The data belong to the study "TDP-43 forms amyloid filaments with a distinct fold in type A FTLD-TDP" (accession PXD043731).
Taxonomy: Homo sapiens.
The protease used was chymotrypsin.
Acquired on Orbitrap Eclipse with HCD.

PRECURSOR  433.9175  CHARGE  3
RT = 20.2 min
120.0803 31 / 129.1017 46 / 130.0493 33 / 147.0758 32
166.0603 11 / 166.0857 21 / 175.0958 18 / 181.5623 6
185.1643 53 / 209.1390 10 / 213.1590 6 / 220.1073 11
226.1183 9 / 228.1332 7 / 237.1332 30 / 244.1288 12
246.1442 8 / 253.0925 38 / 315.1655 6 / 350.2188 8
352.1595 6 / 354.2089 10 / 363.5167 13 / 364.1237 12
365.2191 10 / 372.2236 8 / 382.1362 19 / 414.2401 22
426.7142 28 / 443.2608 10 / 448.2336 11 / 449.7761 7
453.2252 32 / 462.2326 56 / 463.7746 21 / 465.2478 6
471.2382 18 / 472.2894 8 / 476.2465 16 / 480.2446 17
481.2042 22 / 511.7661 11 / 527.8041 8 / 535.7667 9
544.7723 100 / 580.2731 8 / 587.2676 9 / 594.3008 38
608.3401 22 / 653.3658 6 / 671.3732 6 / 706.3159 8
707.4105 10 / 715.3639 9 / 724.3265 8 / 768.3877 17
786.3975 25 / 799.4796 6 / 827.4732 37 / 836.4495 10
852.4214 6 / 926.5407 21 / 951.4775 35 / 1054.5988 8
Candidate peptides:
#1 KSRVVAGEVQVQ: 0.90
Mods: none; Theoretical neutral mass: 1298.7306 Da; Intensity explained: 17%; Bonds covered: 4 of 11; From protein: Immunoglobulin superfamily member 8 (IGSF8, Q969P0); Order taken from the database: K1-E8
Fragment ions: y1-17 at 130.0493, y1 at 147.0758, y2-18 at 228.1332, y2 at 246.1442, b8^2 at 414.2401, b9^2 at 463.7746, b10^2 at 527.8041, a8 at 799.4796, b8 at 827.4732, b9 at 926.5407, b10 at 1054.5988